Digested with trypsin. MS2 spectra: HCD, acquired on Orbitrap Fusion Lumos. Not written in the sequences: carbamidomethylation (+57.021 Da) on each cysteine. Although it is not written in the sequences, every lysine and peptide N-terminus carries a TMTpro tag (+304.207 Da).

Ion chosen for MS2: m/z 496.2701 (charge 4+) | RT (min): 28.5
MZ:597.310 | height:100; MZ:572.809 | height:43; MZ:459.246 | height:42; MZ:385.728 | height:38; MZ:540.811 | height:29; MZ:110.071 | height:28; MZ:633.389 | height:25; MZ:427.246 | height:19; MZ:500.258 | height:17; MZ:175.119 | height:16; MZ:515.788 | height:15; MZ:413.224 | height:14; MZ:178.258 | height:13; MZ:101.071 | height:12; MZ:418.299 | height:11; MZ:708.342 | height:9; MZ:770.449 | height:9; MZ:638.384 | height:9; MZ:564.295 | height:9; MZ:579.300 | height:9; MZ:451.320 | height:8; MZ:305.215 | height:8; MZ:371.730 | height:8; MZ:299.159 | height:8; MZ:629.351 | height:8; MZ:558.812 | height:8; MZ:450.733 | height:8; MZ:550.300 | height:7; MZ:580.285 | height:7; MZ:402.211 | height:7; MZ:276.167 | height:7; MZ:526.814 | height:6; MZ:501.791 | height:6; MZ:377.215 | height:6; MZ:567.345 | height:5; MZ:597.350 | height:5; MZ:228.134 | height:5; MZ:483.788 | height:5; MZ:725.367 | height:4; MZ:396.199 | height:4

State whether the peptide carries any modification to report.
Yes, modified as follows: oxidation on M5.

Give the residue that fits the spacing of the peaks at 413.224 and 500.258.
The spacing of 87.034 matches serine (S), whose residue mass is 87.032.

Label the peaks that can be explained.
101.071 Imm-Q | 110.071 Imm-H | 175.119 y(1) | 228.134 int(IN) | 276.167 y(2) | 299.159 y(5) 2+ | 305.215 whole tag | 377.215 b(4)-NH3 2+ | 385.728 b(4) 2+ | 396.199 y(3)-NH3 | 413.224 y(3) | 418.299 b(1) | 450.733 b(5)-NH3 2+ | 459.246 b(5) 2+ | 500.258 y(4) | 515.788 b(6) 2+ | 564.295 b(7)-NH3 2+ | 572.809 b(7) 2+ | 579.300 y(5)-H2O | 580.285 y(5)-NH3 | 597.310 y(5) | 629.351 b(8) 2+ | 633.389 b(3) | 708.342 y(6)-NH3 | 725.367 y(6) | 770.449 b(4)

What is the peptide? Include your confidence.
LTNHM(ox)INLQPSHTR 0.99

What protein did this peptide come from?
NADH-ubiquinone oxidoreductase chain 4 (Mtnd4, P03911), residues 419 to 432 (shared; other genes: 1).

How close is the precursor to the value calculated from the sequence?
Calculation gives m/z 496.2695, hence an error of +1.2 ppm.